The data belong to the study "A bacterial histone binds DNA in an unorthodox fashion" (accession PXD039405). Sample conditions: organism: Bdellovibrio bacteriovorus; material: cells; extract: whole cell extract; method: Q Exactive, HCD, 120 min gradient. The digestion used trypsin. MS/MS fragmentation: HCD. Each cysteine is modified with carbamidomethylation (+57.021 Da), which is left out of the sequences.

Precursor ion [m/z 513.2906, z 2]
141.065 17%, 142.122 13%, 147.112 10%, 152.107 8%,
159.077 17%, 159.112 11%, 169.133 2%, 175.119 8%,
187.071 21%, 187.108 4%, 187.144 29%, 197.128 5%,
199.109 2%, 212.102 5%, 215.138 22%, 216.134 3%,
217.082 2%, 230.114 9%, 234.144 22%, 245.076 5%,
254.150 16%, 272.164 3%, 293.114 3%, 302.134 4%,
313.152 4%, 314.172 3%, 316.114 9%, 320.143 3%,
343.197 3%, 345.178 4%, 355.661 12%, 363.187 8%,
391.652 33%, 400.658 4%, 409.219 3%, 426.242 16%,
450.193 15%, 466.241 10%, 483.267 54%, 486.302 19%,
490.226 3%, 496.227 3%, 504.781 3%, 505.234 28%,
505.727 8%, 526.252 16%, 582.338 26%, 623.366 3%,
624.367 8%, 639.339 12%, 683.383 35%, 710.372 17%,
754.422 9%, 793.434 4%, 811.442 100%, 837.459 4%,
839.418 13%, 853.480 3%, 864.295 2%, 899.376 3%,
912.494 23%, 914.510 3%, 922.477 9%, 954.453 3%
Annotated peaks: 141.065 is internal TG-H2O, 159.077 is internal TG, 175.119 is y1, 187.144 is a2, 197.128 is b2-H2O, 212.102 is internal GPG, 215.138 is b2, 230.114 is internal TGA, 254.150 is b3-H2O, 272.164 is b3, 343.197 is b4, 409.219 is y4-NH3, 426.242 is y4, 466.241 is y5-NH3, 483.267 is y5, 504.781 is parent-NH3++, 582.338 is y6, 683.383 is y7, 793.434 is y9-H2O, 811.442 is y9, 912.494 is y10
Leading candidate: LTGATVGPGPR - 99%
Modifications: none
Monoisotopic mass: 1024.5665 Da
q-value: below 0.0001
Order taken from the database: P8-P10
Probable second peptide in the scan: ADEALYESK (2+, m/z 513.24): 147.112 is y1, 187.071 is b2, 234.144 is y2, 316.114 is b3, 363.187 is y3, 526.252 is y4, 639.339 is y5, 710.372 is y6, 839.418 is y7